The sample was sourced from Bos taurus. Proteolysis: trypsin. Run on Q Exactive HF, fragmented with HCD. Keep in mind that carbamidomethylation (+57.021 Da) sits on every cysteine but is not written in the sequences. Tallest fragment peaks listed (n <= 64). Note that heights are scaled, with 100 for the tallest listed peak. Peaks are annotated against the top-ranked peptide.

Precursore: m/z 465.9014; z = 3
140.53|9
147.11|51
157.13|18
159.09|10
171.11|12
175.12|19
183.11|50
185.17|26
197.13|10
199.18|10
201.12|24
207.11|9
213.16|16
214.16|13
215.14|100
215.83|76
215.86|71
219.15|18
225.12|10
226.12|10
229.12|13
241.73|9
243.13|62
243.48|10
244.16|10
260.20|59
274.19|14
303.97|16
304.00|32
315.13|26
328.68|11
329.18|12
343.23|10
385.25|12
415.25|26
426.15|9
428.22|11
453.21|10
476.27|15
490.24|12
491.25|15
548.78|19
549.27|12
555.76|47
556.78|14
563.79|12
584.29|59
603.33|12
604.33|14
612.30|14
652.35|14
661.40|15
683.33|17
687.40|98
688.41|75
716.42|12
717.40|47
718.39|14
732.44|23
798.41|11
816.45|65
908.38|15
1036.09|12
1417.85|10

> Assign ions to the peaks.
147.11 (y1 +K); 260.20 (y2 +I); 476.27 (y4 +SE); 491.25 (y7²⁺ +RWY); 548.78 (y8²⁺ +D); 584.29 (y9²⁺ +A); 229.12 (b2 +EV); 201.12 (a2); 159.09 (imm W)

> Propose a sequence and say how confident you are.
EVADRWYSEIK
Chance of being right: 99%

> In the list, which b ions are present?
b2.